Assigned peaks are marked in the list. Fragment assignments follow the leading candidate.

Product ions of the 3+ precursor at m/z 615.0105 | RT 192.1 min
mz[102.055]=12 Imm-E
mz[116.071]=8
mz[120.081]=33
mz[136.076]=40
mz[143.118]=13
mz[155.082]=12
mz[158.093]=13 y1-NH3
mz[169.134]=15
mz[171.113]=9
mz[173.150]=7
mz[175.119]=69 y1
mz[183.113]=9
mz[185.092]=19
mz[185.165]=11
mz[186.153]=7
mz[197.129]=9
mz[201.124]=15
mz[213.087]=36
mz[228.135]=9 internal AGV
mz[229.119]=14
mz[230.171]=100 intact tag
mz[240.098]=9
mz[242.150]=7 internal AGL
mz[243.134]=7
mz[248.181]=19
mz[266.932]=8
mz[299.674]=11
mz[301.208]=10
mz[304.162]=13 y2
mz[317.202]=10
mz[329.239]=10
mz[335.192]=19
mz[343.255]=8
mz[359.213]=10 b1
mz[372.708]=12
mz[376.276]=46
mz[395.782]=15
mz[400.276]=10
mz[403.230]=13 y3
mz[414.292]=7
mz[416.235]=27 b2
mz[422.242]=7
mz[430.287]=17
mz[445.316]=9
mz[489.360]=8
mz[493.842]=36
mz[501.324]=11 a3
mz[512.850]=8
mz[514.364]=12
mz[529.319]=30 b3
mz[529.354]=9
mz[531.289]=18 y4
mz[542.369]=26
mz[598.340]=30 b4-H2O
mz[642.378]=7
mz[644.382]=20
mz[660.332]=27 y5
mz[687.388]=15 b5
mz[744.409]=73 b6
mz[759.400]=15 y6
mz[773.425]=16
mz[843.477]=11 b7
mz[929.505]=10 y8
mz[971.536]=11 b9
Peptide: [+229.1629]-EGISAGVAGLVEQVER, 0.99
Chemical formula: C76[13C]4H136N21[15N]O27
Monoisotopic mass: 1842.0050 Da
Explained intensity: 45%
Protein match: Uncharacterized protein (EHUX00137_LOCUS32372, A0A7S3T521)
Residues: 200-215
Taxon: Emiliania huxleyi
Measured neutral mass: 1842.010 Da
Residues whose order the peaks leave open: S4-A5

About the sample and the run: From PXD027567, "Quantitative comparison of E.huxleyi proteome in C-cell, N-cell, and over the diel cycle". The sample originates from Emiliania huxleyi. Cells sonicated in SDS buffer, FASP/on-filter tryptic digest, TMT labelling, C18 desalting; nanoLC (EASY-nLC 1000, C18, 4 h gradient) on Q Exactive HF. The sample was digested using trypsin. Fragment spectra were generated by HCD and measured on Q Exactive HF.